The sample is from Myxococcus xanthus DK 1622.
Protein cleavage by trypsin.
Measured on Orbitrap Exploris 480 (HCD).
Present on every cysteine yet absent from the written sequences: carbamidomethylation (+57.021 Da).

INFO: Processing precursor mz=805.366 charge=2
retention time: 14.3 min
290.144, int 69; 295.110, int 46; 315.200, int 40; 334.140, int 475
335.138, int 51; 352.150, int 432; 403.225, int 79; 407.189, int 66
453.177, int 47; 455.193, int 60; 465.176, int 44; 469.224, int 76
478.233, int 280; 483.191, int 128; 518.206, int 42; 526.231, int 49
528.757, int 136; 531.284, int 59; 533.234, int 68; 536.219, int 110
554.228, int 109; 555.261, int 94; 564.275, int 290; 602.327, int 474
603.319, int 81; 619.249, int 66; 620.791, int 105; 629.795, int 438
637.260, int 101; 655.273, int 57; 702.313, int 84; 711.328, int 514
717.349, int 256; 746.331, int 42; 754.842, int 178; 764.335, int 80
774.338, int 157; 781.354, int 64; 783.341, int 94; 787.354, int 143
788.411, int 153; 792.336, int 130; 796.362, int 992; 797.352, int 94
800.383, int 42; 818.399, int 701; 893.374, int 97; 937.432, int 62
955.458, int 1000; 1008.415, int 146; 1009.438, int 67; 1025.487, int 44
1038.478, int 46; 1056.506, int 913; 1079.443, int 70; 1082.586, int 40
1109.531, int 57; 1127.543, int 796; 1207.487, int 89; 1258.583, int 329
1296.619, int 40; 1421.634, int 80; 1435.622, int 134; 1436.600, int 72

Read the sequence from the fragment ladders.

The precursor m/z of 805.366 at charge 2+ translates to a neutral mass of 1608.717 Da.

With water plus a proton (19.018) as the starting point, the y ladder from the C-terminus reads:
y2 290.144: +271.126 = a gap that could be D + R
y3 403.225: +113.081 = L/I
y4 531.284: +128.059 = Q
y5 602.327: +71.043 = A
y6 717.349: +115.022 = D
y7 818.399: +101.050 = T
y8 955.458: +137.059 = H
y9 1056.506: +101.048 = T
y10 1127.543: +71.037 = A
y11 1258.583: +131.040 = M
y12 1421.634: +163.051 = Y
Spacing between the final y ion and MH+: 188.09 = a gap that could be S + T

b series (read from the N-terminus; start 1.007, a proton):
b 352.150: +351.143 = residues not identified by this step
b 483.191: +131.041 = M
b 554.228: +71.037 = A
b 655.273: +101.045 = T
b 792.336: +137.063 = H
b 893.374: +101.038 = T
b 1008.415: +115.041 = D
b 1079.443: +71.028 = A
b 1207.487: +128.044 = Q
Remaining mass between the last b ion and MH+ - H2O: 384.23 = residues not identified by this step

These steps get as far as [gap 188.09]YMATHTDAQL[gap 271.126], leaving the gaps open. Each L may be isoleucine.

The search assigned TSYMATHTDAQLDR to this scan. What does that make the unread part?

TS accounts for the 188.09 gap (calc. 188.080).
DR accounts for the 271.126 gap (calc. 271.128).
Calculated mass 1608.720 Da; observed 1608.717 Da.

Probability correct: 99%
Assigned peaks:
y8	955.458
precursor-H2O^2+	796.362
y9	1056.506
y10	1127.543
y7	818.399
y12^2+	711.328
b3-H2O	334.140
y5	602.327
y11^2+	629.795
b3	352.150
y11	1258.583
y10^2+	564.275
y8^2+	478.233
y6	717.349
y13^2+	754.842
b9	1008.415
y9^2+	528.757
b13	1435.622
b7	792.336
b4	483.191
b5-H2O	536.219
b5	554.228
y11-H2O^2+	620.791
b6-H2O	637.260
b8	893.374
y10-H2O^2+	555.261
b11	1207.487
y12-H2O^2+	702.313
y12	1421.634
a7	764.335
y3	403.225
y8-H2O^2+	469.224
b10	1079.443
y2	290.144
a4	455.193
y4	531.284
b6	655.273
y10-H2O	1109.531
a5	526.231
int(SYMA)	453.177
int(YM)	295.110
b4-H2O	465.176
y7-H2O	800.383
y13-NH3^2+	746.331